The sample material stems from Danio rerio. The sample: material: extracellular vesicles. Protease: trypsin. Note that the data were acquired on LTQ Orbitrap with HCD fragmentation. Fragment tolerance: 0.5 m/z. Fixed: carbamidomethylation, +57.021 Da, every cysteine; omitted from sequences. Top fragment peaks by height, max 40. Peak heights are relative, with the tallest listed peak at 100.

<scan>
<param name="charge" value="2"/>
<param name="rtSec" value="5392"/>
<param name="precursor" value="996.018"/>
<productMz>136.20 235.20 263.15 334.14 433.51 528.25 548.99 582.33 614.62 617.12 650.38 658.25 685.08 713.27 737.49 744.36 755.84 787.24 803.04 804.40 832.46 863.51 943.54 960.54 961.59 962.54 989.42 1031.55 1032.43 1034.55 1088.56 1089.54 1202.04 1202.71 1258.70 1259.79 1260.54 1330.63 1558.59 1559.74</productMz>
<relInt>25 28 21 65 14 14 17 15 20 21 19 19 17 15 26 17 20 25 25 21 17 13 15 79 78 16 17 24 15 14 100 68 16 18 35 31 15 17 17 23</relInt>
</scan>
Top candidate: VYAVNDAGIGAPSNISMAIK
Reliability: near certain
Elemental formula: C87H143N23O28S
Theoretical neutral mass: 1990.0194 Da
Cleavages seen: 6 of 19
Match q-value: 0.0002
Source protein: Titin isoform X1 (ttn.1, A0AC58GHJ4)
Species: Danio rerio
Measured neutral mass: 1990.021 Da
Identified fragments: 136.20 (Y immonium); 235.20 (a2); 263.15 (b2); 334.14 (b3); 863.51 (y8); 943.54 (y9-NH3 or b10-NH3); 960.54 (y9); 1031.55 (y10 or b11); 1088.56 (y11); 1089.54 (y11 M+1); 1258.70 (y13); 1259.79 (y13 M+1)